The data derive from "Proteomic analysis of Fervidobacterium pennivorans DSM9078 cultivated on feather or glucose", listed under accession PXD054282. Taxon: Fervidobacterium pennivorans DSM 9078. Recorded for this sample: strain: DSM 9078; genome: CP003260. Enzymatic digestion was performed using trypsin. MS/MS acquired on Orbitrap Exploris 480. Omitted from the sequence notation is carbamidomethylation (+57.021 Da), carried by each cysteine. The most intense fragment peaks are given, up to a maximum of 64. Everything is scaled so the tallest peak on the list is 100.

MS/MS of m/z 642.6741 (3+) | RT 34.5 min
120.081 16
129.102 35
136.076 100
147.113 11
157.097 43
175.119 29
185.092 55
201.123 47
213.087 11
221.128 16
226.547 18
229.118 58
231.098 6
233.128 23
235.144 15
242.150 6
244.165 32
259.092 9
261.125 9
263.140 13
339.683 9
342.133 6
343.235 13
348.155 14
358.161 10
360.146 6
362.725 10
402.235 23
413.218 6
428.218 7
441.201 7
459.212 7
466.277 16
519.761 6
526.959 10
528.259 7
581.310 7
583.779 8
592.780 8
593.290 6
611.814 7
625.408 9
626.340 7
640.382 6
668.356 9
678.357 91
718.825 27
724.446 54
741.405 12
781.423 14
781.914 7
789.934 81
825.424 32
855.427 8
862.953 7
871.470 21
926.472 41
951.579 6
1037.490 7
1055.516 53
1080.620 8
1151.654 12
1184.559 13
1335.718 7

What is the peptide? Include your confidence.
#1 SPYPSDKAENLPNRIPK (99%)

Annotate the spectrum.
136.076 → Imm-Y
789.934 → y14 2+
185.092 → b2
724.446 → y6
157.097 → a2
129.102 → y1-H2O
244.165 → y2
871.470 → y15 2+
781.423 → y14-NH3 2+
348.155 → b3
1184.559 → b11-H2O
741.405 → y13 2+
1151.654 → y10
147.113 → y1
526.959 → y14 3+
362.725 → y6 2+
592.780 → b11-H2O 2+
1080.620 → y9
862.953 → y15-NH3 2+
581.310 → y15 3+
951.579 → y8
640.382 → y11 2+